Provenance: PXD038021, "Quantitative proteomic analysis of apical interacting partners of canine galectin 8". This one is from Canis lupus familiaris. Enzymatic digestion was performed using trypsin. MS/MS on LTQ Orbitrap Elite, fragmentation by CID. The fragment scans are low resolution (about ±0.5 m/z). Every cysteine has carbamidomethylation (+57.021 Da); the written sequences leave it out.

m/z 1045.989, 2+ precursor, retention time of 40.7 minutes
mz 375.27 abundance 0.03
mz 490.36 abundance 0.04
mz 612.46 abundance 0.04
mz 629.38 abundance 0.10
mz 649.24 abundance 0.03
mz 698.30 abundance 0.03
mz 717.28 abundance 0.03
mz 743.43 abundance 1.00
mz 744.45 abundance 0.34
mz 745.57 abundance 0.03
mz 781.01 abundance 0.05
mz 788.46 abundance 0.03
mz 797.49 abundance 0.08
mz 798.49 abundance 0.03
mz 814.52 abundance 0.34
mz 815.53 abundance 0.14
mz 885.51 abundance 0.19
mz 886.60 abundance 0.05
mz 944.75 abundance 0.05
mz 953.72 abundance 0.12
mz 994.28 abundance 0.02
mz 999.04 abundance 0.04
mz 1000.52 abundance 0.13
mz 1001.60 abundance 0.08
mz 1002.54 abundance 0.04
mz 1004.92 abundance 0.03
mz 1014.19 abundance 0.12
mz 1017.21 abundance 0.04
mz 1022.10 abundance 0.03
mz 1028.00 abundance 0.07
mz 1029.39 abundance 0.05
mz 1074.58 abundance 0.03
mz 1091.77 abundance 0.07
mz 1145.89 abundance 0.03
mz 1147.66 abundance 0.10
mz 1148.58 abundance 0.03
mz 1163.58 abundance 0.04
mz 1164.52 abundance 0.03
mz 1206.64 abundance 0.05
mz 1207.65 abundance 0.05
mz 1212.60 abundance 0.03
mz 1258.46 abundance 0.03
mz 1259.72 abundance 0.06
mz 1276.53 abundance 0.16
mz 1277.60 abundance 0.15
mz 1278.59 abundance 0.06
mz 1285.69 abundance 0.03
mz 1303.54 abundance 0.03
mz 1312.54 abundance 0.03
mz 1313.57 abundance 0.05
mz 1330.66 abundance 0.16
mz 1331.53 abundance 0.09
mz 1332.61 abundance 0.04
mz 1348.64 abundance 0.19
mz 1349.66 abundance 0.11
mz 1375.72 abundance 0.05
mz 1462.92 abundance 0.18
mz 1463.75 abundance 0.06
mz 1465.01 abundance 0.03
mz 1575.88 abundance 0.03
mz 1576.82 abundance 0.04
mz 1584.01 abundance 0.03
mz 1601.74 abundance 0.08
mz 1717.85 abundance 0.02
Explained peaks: no ion series assigned
Putative IDs: unidentified
Precursor neutral mass: 2089.963 Da